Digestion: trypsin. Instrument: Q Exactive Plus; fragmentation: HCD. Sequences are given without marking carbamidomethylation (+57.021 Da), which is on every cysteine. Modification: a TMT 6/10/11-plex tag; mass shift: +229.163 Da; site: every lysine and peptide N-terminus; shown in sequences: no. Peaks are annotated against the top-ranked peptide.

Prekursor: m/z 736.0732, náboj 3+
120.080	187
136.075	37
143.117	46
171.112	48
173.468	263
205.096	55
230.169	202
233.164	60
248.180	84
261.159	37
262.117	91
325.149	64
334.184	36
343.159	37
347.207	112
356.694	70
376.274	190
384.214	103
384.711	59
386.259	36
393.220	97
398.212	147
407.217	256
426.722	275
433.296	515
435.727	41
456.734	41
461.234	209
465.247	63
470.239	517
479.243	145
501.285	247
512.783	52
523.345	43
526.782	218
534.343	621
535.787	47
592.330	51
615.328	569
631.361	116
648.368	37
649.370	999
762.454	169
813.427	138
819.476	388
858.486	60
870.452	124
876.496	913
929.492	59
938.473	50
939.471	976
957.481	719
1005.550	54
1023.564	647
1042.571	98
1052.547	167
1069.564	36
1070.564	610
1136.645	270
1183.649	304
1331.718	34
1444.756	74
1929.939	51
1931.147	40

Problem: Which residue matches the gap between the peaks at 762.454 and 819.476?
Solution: The gap equals 57.022 and corresponds to glycine (G), which has a residue mass of 57.021.

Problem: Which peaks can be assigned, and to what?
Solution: y1 376.274, y2 433.296, y3 534.343, y4 649.370, y5 762.454, y6 819.476, y7 876.496, y8 1023.564, y9 1136.645, b2 386.259, b3 501.285, b4 615.328, b6 813.427, b7 870.452, b8 957.481, b9 1070.564, b10 1183.649, b13 1444.756, y4-H2O 631.361, y7-H2O 858.486, y8-H2O 1005.550, b8-H2O 939.471, b9-H2O 1052.547, a8 929.492, a9 1042.571, internal GI-CO 143.117, internal GI 171.112, internal FG 205.096, internal IF-CO 233.164, internal IF 261.159, internal FGG 262.117, internal PTGS 343.159, immonium F 120.080, cleaved tag 230.169

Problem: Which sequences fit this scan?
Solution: GVDNPTGSIIFGGIDTGK
Estimated confidence: almost certain

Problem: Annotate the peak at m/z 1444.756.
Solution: The peak at m/z 1444.756 is assigned to b13, which represents the first 13 residues (GVDNPTGSIIFGG), charge 1+.

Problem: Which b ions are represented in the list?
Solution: b2, b3, b4, b6, b7, b8, b9, b10 and b13.

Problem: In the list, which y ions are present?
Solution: y1, y2, y3, y4, y5, y6, y7, y8 and y9.

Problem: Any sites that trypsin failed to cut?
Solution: No.